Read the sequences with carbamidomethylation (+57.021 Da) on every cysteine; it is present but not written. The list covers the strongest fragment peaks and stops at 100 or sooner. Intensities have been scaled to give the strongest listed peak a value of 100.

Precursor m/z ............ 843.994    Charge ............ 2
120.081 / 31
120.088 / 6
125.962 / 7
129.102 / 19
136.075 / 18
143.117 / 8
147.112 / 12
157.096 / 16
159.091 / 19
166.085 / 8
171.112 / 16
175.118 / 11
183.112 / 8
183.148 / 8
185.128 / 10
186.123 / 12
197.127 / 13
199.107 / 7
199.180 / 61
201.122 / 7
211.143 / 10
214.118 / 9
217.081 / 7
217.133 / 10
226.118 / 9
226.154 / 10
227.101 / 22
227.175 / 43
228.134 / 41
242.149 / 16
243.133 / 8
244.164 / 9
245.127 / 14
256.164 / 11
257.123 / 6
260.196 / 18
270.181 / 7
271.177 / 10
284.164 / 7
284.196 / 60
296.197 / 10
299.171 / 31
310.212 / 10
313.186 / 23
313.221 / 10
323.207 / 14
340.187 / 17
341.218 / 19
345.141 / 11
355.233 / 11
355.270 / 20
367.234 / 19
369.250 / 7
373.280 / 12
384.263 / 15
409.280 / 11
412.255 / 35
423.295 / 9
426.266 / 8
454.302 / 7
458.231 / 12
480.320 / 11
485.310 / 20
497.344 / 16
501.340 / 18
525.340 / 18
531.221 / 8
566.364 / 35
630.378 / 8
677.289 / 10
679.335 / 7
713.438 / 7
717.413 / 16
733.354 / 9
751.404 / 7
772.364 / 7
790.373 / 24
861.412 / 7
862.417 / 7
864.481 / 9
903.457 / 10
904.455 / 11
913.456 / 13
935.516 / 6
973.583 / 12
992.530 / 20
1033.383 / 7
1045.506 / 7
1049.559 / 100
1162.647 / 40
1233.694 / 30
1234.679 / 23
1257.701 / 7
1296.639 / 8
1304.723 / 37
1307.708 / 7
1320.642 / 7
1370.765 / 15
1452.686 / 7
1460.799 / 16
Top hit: LIGVAAIGGAFSEQILK - 0.99
Chemical formula: C78H131N19O22; Calculated mass: 1685.9716 Da; Intensity explained: 50%; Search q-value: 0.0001; From protein: NADP-dependent malic enzyme (ME1, P48163); Precursor neutral mass: 1685.973 Da; Specificity: one end was not made by the enzyme; Order not fixed by the main ion series: none
Identified fragments: immonium F = 120.081, y1-H2O = 129.102, y1 = 147.112, a2 = 199.180, b2 = 227.175, int(GVA) = 228.134, int(VAA) = 242.149, int(AAI) = 256.164, y2 = 260.196, int(IGV) = 270.181, b3 = 284.196, int(GVAA) = 299.171, int(AAIG) = 313.186, int(IGVA) = 341.218, int(SEQ) = 345.141, int(QIL) = 355.233, y3-H2O = 355.270, y3 = 373.280, b5 = 454.302, a6 = 497.344, y4 = 501.340, b6 = 525.340, y5 = 630.378, y6 = 717.413, y7 = 864.481, y8 = 935.516, y9 = 992.530, y10 = 1049.559, y11 = 1162.647, y12 = 1233.694, y13 = 1304.723, y15 = 1460.799

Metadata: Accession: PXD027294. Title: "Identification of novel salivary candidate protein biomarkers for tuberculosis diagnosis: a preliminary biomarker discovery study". Sample organism: Homo sapiens. Protease for the digest: trypsin. MS/MS on Q Exactive, fragmentation by HCD.